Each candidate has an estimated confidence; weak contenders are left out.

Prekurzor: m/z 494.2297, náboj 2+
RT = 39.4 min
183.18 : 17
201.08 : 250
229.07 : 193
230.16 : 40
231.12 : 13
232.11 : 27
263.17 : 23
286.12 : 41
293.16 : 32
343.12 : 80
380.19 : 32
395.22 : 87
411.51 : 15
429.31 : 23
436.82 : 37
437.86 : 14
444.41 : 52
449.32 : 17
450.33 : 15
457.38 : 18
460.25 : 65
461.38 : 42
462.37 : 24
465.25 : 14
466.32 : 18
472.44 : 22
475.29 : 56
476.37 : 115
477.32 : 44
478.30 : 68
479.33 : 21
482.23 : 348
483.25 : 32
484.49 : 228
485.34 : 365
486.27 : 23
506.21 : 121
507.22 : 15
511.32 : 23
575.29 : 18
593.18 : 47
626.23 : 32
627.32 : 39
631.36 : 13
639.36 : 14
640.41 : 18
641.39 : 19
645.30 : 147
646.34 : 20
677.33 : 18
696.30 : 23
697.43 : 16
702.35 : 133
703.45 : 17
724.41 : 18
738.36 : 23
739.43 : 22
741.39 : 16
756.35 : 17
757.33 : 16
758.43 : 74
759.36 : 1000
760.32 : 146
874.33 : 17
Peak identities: 201.08 -> a2, 229.07 -> b2, 232.11 -> y2, 286.12 -> b3, 343.12 -> b4, 380.19 -> y7²⁺, 395.22 -> y3, 436.82 -> y8²⁺, 482.23 -> y4, 483.25 -> y4+i, 485.34 -> prec-H2O²⁺, 506.21 -> b5, 507.22 -> b5+i, 593.18 -> b6, 627.32 -> y5-H2O, 645.30 -> y5, 646.34 -> y5+i, 702.35 -> y6, 703.45 -> y6+i, 738.36 -> b7-H2O, 759.36 -> y7, 760.32 -> y7+i
Best candidate: DLGGYSYGR (high)
Modifications: none
Chemical formula: C43H62N12O15
Monoisotopic mass: 986.4458 Da
Share of listed intensity explained: 70%
Cleavages seen: 7 of 8
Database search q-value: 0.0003
From protein: DNA polymerase III subunit alpha (dnaE, Q180P3)
Position in protein: 685-693
Taxon: Clostridioides difficile

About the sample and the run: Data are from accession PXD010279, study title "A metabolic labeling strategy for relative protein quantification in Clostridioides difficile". Organism: Clostridioides difficile 630. The sample: strain: 630Δerm; material: cells; extract: cytosolic protein fraction; medium: brain heart infusion (BHI) complex medium; time: late exponential phase; internal standard: 15N-labelled cells grown on 15N-CDCM. Protease: trypsin. Spectra from LTQ Orbitrap Velos, fragmentation method CID. Fragment masses are of low resolution, good to about 0.5 m/z.